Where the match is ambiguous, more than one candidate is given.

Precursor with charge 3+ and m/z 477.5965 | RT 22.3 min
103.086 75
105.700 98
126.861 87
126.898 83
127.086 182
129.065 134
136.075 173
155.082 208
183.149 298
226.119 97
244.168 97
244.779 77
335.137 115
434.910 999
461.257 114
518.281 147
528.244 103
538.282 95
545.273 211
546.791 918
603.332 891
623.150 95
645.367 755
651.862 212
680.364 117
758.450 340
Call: AGPLGNYLSGRTPK (almost certain)
Molecular formula: C63H103N19O19
Calculated monoisotopic mass: 1429.7678 Da
Error: -0.1 ppm
Intensity explained: 85%
Backbone bonds with an ion: 9 of 13
Observed mass: 1429.768 Da
Residues whose order the peaks leave open: S9-T12, P13-K14
Annotated peaks: 127.086 (int GP-CO) | 129.065 (b2) | 136.075 (Imm-Y) | 155.082 (int GP) | 226.119 (b3) | 244.168 (y2) | 434.910 (y12³⁺) | 461.257 (y8²⁺) | 518.281 (y9²⁺) | 538.282 (y10-NH3²⁺) | 545.273 (int PLGNY) | 546.791 (y10²⁺) | 603.332 (y11²⁺) | 645.367 (y6) | 651.862 (y12²⁺) | 680.364 (y13²⁺) | 758.450 (y7)

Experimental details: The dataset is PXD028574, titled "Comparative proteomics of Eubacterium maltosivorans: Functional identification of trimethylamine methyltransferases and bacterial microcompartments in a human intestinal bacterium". The sample was obtained from Eubacterium maltosivorans. Experimental condition: material: cells; medium: basal medium with 2.5 g/L peptone and 2.5 g/L yeast extract; treatment: betaine; dose: 20 mM; time: late exponential phase. enzyme=trypsin. Mass spectrometer: Orbitrap Exploris 480. Fragmentation method: HCD.